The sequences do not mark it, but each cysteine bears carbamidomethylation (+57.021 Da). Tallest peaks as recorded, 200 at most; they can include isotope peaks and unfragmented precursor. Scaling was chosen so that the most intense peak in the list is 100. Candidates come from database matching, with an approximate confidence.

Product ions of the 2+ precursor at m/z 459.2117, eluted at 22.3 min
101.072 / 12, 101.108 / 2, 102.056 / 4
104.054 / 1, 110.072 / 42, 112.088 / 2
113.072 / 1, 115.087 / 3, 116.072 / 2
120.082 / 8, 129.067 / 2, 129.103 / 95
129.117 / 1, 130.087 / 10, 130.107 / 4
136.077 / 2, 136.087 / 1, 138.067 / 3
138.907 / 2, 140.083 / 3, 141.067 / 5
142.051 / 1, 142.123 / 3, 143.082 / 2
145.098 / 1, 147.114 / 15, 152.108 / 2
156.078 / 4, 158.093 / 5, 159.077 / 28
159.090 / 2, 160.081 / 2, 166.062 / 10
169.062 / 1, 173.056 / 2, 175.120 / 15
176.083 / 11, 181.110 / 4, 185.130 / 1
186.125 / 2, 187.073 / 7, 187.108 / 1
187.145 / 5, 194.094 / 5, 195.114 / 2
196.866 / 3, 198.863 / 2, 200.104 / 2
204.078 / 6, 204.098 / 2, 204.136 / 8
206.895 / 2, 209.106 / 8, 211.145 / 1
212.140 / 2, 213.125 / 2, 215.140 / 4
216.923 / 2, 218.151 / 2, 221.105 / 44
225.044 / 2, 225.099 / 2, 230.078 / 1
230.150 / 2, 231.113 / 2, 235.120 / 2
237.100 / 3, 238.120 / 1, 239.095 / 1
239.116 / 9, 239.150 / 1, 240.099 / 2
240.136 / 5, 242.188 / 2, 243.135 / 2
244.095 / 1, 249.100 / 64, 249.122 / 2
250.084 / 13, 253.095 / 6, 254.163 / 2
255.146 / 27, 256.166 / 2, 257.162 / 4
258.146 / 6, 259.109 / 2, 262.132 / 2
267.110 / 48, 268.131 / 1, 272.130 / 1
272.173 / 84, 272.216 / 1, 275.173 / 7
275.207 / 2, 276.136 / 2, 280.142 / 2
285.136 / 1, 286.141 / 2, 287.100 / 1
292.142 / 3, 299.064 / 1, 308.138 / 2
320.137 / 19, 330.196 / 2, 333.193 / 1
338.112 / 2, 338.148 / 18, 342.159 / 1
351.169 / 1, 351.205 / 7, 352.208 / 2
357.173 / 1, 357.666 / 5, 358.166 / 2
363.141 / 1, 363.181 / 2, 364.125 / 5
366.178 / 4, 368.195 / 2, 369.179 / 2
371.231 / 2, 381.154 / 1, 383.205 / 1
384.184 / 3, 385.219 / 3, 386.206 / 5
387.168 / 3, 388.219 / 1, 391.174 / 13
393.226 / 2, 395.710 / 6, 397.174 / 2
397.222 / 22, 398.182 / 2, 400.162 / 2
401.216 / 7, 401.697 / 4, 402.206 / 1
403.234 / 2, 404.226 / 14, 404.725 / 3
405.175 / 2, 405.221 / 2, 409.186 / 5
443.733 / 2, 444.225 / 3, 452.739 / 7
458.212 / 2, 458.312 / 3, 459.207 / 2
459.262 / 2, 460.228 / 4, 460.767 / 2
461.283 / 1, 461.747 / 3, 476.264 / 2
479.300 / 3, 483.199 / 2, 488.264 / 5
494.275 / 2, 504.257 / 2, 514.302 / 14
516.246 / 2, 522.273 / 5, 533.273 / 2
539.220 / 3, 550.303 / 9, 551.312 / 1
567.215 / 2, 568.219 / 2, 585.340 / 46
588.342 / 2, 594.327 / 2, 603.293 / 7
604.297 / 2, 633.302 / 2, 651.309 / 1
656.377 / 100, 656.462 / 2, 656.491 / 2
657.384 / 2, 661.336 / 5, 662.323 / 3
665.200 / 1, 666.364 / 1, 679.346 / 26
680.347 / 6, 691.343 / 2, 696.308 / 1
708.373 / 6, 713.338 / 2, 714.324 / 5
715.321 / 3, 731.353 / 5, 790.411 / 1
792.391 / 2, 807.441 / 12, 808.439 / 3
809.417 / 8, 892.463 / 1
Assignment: DAQDHFGK [90%]
Monoisotopic mass: 916.4039 Da | Error: +5.4 ppm | Backbone bonds with an ion: 7 of 7 | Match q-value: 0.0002 | Measured neutral mass: 916.409 Da | Order not shown by the fragments: none
Fragment ions:
m/z 101.072: imm(Q)
m/z 101.108: imm(K)
m/z 110.072: imm(H)
m/z 120.082: imm(F)
m/z 129.103: y1-H2O
m/z 130.087: y1-NH3
m/z 130.107: y1-H2O isotope
m/z 147.114: y1
m/z 159.077: a2
m/z 160.081: a2 isotope
m/z 169.062: b2-H2O
m/z 186.125: y2-H2O
m/z 187.073: b2
m/z 187.108: y2-NH3
m/z 204.136: y2
m/z 333.193: y3-H2O
m/z 351.205: y3
m/z 352.208: y3 isotope
m/z 357.173: y6-H2O(2+)
m/z 357.666: y6-NH3(2+)
m/z 358.166: y6-NH3(2+) isotope
m/z 366.178: y6(2+)
m/z 401.697: y7(2+)
m/z 488.264: y4
m/z 539.220: a5
m/z 567.215: b5
m/z 603.293: y5
m/z 604.297: y5 isotope
m/z 713.338: y6-H2O
m/z 714.324: y6-NH3
m/z 715.321: y6-NH3 isotope
m/z 731.353: y6

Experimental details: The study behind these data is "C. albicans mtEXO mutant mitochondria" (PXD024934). Sample: Candida albicans. Sample conditions: material: isolated mitochondria; extract: FASP trypsin digest. Proteins were cut into peptides with trypsin. MS instrument: LTQ Orbitrap Elite | fragmentation: HCD.